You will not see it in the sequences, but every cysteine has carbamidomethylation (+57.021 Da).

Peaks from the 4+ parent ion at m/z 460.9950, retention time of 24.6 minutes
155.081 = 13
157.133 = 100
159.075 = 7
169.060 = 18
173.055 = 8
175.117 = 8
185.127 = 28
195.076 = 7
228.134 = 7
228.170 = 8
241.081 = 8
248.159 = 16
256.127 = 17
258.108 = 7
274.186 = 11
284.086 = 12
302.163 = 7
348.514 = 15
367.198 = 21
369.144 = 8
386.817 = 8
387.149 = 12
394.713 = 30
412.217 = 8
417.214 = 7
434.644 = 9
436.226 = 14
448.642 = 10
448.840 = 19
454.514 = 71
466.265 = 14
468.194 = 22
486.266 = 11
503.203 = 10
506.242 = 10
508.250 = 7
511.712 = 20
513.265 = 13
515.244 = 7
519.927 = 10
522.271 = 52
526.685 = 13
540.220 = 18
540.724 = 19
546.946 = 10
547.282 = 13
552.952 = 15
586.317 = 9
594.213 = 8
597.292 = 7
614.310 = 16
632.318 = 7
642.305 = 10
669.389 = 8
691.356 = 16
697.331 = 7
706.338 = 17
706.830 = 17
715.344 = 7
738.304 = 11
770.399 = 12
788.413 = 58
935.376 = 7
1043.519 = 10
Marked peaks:
internal PG 155.081
a2 157.133
internal GT 159.075
b2 185.127
internal VK 228.170
y2 248.159
internal PGT 256.127
internal QE 258.108
y10+++ 348.514
internal QEE 387.149
y7++ 394.713
internal PGKE 412.217
y8-H2O++ 436.226
y4 506.242
y10-H2O++ 513.265
internal KQEE 515.244
y14+++ 519.927
y10++ 522.271
y15+++ 552.952
y12-H2O++ 642.305
b6 669.389
y6 691.356
y13-H2O++ 706.338
y13-NH3++ 706.830
y13++ 715.344
y7-H2O 770.399
y7 788.413
y10 1043.519
Peptide: AIVKQEEPGTPGKEETK (0.99)
PTMs: none
Calculated monoisotopic mass: 1839.9578 Da
Precursor error: -3.7 ppm
Matched intensity: 53%
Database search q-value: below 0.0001
Measured neutral mass: 1839.951 Da

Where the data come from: In terms of species, the sample is from Cricetulus griseus. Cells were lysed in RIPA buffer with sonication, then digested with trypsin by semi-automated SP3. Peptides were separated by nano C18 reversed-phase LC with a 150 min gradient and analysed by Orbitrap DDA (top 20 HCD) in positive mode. Sample conditions: strain: CHO-K1 (monoclonal antibody producing); material: cells; medium: SFM-II; treatment: 37 °C (no shift). The protease here was trypsin. Spectra were acquired by HCD fragmentation; the instrument was Orbitrap Eclipse.